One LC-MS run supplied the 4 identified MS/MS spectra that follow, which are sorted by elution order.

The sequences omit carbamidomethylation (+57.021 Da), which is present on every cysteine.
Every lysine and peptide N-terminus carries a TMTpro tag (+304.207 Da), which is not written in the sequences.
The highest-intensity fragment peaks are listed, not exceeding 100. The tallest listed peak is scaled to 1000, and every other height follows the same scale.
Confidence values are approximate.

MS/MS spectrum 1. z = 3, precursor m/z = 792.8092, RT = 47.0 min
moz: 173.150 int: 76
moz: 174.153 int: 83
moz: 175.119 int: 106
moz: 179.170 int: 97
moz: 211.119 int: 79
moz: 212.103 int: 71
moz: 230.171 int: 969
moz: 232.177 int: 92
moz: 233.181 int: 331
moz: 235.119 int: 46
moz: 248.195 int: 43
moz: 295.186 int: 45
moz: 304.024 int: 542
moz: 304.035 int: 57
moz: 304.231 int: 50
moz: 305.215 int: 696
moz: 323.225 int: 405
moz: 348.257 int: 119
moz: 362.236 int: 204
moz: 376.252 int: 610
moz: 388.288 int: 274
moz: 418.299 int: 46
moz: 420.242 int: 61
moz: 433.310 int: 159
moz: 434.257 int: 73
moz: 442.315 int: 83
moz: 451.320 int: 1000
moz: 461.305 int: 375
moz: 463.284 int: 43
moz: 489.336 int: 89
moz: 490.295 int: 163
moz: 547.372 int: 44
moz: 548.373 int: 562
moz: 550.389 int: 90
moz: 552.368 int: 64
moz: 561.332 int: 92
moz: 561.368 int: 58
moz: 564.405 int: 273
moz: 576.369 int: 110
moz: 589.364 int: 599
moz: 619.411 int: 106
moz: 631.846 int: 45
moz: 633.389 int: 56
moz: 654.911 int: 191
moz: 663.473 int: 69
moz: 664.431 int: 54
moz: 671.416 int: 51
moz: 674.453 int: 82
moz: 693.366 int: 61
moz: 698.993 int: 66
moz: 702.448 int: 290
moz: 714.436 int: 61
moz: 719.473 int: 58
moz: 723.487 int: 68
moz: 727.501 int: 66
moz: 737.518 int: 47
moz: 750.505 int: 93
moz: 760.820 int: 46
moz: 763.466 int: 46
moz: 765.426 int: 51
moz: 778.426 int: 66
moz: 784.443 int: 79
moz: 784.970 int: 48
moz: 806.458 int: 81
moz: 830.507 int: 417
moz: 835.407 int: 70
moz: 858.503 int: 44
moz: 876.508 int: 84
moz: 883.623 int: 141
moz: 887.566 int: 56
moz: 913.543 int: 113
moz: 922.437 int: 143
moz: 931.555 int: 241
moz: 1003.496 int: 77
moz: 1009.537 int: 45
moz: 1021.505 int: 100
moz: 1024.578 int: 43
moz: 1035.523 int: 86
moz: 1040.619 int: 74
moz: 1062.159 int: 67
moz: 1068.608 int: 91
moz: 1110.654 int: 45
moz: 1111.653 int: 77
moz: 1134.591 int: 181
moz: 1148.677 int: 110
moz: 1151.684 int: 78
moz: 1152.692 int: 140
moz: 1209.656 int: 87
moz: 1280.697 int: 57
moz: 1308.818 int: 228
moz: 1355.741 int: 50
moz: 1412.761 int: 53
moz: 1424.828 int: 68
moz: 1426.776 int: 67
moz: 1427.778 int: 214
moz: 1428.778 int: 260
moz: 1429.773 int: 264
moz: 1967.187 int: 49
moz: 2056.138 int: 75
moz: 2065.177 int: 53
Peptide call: GVQLQTHPNVDKK
Confidence in the match: very strong, 99%
Mods: only the fixed ones; Cleavages seen: 9 of 12
Annotated peaks: 305.215 is intact tag, 362.236 is b1, 433.310 is a2, 442.315 is y2(2+), 451.320 is y1, 461.305 is b2, 561.368 is a3, 589.364 is b3, 631.846 is b9-NH3(2+), 654.911 is y6(2+), 674.453 is a4, 702.448 is b4, 714.436 is y7-H2O(2+), 830.507 is b5, 858.503 is internal PNVDK, 883.623 is y2, 913.543 is b6-H2O, 931.555 is b6, 1040.619 is a7, 1068.608 is b7, 1308.818 is y6
Likely also present: ANACNSVIK [z=2] - 490.295 is b2, 561.332 is b3, 564.405 is y2, 663.473 is y3, 750.505 is y4, 835.407 is b5, 922.437 is b6, 1021.505 is b7, 1024.578 is y6, 1134.591 is b8, 1209.656 is y8

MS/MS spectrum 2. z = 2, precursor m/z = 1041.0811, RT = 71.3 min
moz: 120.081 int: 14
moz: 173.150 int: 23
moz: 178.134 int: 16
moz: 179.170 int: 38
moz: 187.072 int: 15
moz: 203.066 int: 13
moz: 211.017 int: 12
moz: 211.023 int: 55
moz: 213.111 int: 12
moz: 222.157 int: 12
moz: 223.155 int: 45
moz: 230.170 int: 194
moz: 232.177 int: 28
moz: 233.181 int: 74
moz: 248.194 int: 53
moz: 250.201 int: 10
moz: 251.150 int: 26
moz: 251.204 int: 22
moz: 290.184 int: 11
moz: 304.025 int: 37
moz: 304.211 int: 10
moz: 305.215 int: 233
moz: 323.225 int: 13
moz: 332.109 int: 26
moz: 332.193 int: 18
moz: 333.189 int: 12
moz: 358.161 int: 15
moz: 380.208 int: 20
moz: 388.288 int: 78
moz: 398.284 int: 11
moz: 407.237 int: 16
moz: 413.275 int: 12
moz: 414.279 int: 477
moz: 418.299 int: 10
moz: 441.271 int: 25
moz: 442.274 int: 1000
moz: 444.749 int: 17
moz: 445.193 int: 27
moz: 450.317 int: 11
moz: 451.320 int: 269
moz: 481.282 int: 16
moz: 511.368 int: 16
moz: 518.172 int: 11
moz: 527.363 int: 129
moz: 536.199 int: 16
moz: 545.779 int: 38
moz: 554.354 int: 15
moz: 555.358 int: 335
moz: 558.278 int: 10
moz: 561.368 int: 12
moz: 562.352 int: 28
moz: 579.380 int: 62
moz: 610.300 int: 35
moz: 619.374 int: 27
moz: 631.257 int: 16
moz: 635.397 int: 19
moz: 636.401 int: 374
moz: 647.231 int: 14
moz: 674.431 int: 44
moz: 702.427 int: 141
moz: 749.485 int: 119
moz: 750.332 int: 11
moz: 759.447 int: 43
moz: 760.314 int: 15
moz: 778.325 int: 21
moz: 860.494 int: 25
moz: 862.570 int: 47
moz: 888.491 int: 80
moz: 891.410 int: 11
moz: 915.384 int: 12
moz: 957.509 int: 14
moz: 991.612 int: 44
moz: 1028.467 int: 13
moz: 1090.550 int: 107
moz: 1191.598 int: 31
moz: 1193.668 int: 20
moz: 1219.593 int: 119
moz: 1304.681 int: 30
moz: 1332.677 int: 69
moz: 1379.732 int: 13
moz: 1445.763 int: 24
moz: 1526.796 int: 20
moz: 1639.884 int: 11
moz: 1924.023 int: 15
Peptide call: HIFGESDELIGQK
Confidence in the match: very strong, 99%
Mods: only the fixed ones; Cleavages seen: 11 of 12
Annotated peaks: 120.081 is imm. F, 187.072 is internal GE, 203.066 is internal SD, 305.215 is intact tag, 332.109 is internal ESD, 358.161 is internal DEL, 414.279 is a1, 442.274 is b1, 445.193 is internal SDEL, 451.320 is y1, 527.363 is a2, 545.779 is b7(2+), 555.358 is b2, 561.368 is y2-H2O, 562.352 is y2-NH3, 579.380 is y2, 610.300 is b8(2+), 619.374 is y3-NH3, 636.401 is y3, 674.431 is a3, 702.427 is b3, 749.485 is y4, 759.447 is b4, 860.494 is a5, 862.570 is y5, 888.491 is b5, 957.509 is b6-H2O, 991.612 is y6, 1090.550 is b7, 1191.598 is a8, 1193.668 is y8, 1219.593 is b8, 1304.681 is a9, 1332.677 is b9, 1379.732 is y10, 1445.763 is b10, 1526.796 is y11, 1639.884 is y12

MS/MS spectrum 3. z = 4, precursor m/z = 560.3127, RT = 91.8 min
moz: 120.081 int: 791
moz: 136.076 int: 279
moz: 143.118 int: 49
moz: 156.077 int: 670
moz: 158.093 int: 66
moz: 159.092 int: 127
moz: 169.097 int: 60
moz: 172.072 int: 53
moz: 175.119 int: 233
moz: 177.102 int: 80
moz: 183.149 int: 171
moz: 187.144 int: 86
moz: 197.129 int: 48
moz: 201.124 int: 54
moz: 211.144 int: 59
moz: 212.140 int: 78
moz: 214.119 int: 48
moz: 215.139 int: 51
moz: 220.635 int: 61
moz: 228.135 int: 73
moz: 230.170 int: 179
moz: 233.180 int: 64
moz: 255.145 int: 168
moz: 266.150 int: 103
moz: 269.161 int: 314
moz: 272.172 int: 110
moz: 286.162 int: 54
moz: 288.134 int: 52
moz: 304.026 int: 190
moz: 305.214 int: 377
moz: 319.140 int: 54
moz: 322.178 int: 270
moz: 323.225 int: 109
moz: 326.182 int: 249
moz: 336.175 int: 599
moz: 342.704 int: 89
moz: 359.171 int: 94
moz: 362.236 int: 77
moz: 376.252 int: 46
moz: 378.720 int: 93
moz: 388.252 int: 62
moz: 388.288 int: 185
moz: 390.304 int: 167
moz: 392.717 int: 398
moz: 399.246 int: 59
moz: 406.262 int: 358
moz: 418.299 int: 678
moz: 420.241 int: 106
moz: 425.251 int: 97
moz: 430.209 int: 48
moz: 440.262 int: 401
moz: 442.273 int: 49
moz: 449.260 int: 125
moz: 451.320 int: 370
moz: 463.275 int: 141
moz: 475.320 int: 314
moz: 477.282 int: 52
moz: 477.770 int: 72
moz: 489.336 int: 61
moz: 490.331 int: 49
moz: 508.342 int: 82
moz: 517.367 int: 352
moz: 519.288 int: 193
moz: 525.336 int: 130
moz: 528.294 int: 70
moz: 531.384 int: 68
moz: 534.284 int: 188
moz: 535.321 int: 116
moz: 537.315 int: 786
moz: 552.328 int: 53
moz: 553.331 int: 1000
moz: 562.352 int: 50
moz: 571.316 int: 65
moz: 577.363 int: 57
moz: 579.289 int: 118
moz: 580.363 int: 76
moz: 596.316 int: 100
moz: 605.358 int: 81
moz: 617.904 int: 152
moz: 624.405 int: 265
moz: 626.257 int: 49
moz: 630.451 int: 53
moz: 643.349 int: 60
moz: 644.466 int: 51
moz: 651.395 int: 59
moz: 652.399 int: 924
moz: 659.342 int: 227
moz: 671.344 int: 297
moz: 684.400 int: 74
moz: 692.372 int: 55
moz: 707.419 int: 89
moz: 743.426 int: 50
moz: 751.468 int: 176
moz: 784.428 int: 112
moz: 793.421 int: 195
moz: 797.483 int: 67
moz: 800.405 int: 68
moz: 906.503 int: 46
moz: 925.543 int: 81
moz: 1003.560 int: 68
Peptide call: DNHLLGTFDLTGIPPAPR
Confidence in the match: very strong, 99%
Mods: only the fixed ones; Cleavages seen: 13 of 17
Annotated peaks: 120.081 is imm. F, 158.093 is y1-NH3, 175.119 is y1, 220.635 is y4(2+), 255.145 is y2-NH3, 266.150 is internal PPA, 269.161 is y5(2+), 272.172 is y2, 305.214 is intact tag, 326.182 is y3-NH3, 336.175 is b3(2+), 392.717 is b4(2+), 420.241 is b1, 440.262 is y4, 449.260 is b5(2+), 477.770 is b6(2+), 519.288 is b7-H2O(2+), 528.294 is b7(2+), 534.284 is b2, 537.315 is y5, 643.349 is a3, 659.342 is b9(2+), 671.344 is b3, 707.419 is y7, 784.428 is b4

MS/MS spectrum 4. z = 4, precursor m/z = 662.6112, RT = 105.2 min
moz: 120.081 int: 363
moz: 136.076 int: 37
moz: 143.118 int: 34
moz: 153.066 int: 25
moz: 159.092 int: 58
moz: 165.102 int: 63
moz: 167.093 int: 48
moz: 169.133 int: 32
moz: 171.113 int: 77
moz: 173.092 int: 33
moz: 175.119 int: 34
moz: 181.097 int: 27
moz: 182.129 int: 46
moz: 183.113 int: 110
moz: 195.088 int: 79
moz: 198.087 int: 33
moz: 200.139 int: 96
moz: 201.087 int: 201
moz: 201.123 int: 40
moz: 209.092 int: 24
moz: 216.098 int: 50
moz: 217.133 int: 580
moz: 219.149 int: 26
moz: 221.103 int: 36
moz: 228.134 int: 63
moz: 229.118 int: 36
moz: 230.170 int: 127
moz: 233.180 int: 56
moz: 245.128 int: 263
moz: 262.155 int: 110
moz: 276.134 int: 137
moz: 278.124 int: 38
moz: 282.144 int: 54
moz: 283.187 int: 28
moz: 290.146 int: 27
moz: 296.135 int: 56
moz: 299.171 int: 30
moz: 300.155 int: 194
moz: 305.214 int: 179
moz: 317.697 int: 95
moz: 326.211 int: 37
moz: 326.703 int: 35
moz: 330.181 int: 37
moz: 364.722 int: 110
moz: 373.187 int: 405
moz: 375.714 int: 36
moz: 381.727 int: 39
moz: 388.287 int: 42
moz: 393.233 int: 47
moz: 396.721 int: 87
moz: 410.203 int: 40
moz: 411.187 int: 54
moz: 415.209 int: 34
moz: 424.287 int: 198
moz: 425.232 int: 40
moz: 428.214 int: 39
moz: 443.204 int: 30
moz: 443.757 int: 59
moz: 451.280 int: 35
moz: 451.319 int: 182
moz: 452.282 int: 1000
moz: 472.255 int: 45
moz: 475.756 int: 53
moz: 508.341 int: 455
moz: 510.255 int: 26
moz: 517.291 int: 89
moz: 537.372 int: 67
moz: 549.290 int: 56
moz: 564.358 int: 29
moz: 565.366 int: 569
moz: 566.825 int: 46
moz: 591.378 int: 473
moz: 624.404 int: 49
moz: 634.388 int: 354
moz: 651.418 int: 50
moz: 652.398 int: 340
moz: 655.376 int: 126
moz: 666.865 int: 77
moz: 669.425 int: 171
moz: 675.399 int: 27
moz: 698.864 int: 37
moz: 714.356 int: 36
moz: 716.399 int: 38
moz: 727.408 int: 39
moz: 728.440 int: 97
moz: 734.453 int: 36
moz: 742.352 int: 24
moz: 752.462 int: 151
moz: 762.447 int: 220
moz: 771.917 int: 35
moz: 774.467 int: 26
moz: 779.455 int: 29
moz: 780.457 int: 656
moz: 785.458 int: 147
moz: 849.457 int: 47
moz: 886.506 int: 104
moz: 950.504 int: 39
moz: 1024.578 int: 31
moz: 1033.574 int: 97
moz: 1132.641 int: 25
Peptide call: FLSQPFQVAEVFTGHM[Oxidation]GK
Confidence in the match: very strong, 99%
Mods: oxidation on M16; Cleavages seen: 13 of 17
Annotated peaks: 120.081 is imm. F, 143.118 is internal VA-CO, 167.093 is internal GH-CO, 171.113 is internal VA, 173.092 is internal AE-CO, 183.113 is internal LS-H2O, 195.088 is internal GH, 198.087 is internal SQ-H2O, 200.139 is internal QV-CO, 201.087 is internal AE, 201.123 is internal LS, 216.098 is internal SQ, 217.133 is internal PF-CO, 228.134 is internal QV, 229.118 is internal EV, 245.128 is internal PF, 276.134 is internal FQ, 278.124 is internal TGH-H2O, 282.144 is internal VAE-H2O, 296.135 is internal TGH, 299.171 is internal QVA, 300.155 is internal VAE, 305.214 is intact tag, 364.722 is y4-CH4SO(2+), 373.187 is internal QPF, 393.233 is y5-CH4SO(2+), 396.721 is y4(2+), 424.287 is a1, 425.232 is y5(2+), 428.214 is internal QVAE, 443.204 is internal FTGH, 443.757 is y6-CH4SO(2+), 451.319 is y1, 452.282 is b1, 472.255 is internal PFQV, 475.756 is y6(2+), 508.341 is y2, 517.291 is y7-CH4SO(2+), 537.372 is a2, 549.290 is y7(2+), 565.366 is b2, 591.378 is y3-CH4SO, 624.404 is a3, 634.388 is b3-H2O, 652.398 is b3, 655.376 is y3, 666.865 is y10-CH4SO(2+), 698.864 is y10(2+), 728.440 is y4-CH4SO, 752.462 is a4, 762.447 is b4-H2O, 780.457 is b4, 785.458 is y5-CH4SO, 849.457 is y5, 886.506 is y6-CH4SO, 950.504 is y6, 1024.578 is b6, 1033.574 is y7-CH4SO, 1132.641 is y8-CH4SO

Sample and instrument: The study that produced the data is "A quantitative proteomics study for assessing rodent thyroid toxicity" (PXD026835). Species sampled: Rattus norvegicus. Conditions of this sample: strain: Wistar (RjHan:WI), male; material: liver; fraction: 1. The digesting enzyme was trypsin. Run on Q Exactive HF, fragmented with HCD.